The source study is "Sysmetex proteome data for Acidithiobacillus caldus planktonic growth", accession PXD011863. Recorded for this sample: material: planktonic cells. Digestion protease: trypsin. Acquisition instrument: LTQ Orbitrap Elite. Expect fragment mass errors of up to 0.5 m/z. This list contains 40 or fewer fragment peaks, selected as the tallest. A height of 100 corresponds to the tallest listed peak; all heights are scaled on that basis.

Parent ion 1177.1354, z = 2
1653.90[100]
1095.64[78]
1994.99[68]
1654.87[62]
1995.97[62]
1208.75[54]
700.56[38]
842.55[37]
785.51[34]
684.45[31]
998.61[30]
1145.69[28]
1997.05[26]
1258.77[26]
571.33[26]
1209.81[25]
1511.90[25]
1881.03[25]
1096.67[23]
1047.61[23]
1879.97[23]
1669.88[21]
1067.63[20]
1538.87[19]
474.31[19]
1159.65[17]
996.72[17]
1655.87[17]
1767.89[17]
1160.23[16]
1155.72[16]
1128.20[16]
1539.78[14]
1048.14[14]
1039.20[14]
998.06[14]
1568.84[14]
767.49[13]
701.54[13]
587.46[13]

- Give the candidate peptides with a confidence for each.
  VGREEITGPGVLSNEDIIDVLK
Confidence: high, 99%

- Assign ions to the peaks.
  {"474.31": "y4", "571.33": "b5", "587.46": "y5", "684.45": "b6", "700.56": "y6", "701.54": "y6 13C", "767.49": "b7-H2O", "785.51": "b7", "842.55": "b8", "996.72": "b10", "998.06": "b19^2", "1047.61": "b20^2", "1067.63": "a11", "1095.64": "b11", "1096.67": "b11 13C", "1145.69": "y10", "1208.75": "b12", "1209.81": "b12 13C", "1258.77": "y11", "1511.90": "y14", "1538.87": "b15", "1539.78": "b15 13C", "1568.84": "y15", "1653.90": "b16", "1654.87": "b16 13C", "1669.88": "y16", "1879.97": "b18", "1881.03": "b18 13C", "1994.99": "b19", "1995.97": "b19 13C"}

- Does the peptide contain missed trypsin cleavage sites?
  1 found, after R3.

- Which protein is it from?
  DNA-directed RNA polymerase subunit beta (rpoB, A0A1E7YQS2), residues 418 to 439 (not unique: other genes encoding it, 1).

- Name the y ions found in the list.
  y4, y5, y6, y10, y11, y14, y15 and y16.